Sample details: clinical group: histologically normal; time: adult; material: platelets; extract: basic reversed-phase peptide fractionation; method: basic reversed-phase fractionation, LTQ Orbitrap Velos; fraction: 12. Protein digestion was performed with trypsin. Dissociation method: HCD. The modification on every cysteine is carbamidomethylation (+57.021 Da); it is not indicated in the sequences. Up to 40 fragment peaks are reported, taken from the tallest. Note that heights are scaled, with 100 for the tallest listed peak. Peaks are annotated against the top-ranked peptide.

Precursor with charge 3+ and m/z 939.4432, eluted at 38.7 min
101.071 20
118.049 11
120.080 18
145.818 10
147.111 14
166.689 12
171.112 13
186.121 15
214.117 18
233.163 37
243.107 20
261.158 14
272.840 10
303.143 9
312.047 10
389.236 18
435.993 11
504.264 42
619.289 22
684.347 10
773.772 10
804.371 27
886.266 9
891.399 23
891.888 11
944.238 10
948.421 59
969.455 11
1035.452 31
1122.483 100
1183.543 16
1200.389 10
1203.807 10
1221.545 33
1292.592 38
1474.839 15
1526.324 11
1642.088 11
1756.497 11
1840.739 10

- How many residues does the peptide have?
  Residue count: 26.

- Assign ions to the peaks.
  147.111 [y1], 389.236 [y3], 504.264 [y4], 619.289 [y5], 804.371 [y7], 891.399 [y8], 948.421 [y9], 1035.452 [y10], 1122.483 [y11], 1221.545 [y12], 1292.592 [y13], 261.158 [b2], 684.347 [b6], 1183.543 [b10], 233.163 [a2], 171.112 [int VA], 186.121 [int NV-CO], 214.117 [int NV], 243.107 [int QN], 101.071 [Q immonium], 120.080 [F immonium]

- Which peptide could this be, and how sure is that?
  - LFATNHPECLQNVAVSSGSGQN(deam)DLEK: 0.98

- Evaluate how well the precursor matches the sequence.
  Computed m/z 939.4434, giving -0.2 ppm error.

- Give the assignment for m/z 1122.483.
  The peak at m/z 1122.483 comes from y11, that is, the last 11 residues (SSGSGQNDLEK), charge 1+.

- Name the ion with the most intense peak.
  m/z: 1122.483 | Ion: y11 | Description: the last 11 residues (SSGSGQNDLEK), charge 1+

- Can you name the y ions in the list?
  y1, y3, y4, y5, y7, y8, y9, y10, y11, y12 and y13.